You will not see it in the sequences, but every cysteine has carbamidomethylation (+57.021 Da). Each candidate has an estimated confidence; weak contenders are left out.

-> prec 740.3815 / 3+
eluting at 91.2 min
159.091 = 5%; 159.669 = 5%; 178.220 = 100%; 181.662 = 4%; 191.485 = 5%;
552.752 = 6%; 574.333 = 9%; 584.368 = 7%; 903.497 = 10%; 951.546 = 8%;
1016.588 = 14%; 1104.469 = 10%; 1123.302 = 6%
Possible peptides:
  M[+15.9949]DKVGDALEEVLSK[+114.0429]ALSQR 60%
Precursor neutral mass: 2218.123 Da
Annotation: y8 at 1016.588, y7 at 903.497, b10 at 1104.469, y5 at 574.333, b10²⁺ at 552.752

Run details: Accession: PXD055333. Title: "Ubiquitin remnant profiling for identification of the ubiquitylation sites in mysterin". The sample was taken from Homo sapiens. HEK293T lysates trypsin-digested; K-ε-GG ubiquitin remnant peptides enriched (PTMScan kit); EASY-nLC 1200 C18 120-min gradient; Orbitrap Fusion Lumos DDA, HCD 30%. Conditions of this sample: strain: HEK293T; material: cells; genotype: mysterin wild type overexpression; extract: K-ε-GG ubiquitin remnant peptide enrichment. The sample was digested using trypsin. Fragment spectra were generated by HCD and measured on Orbitrap Fusion Lumos.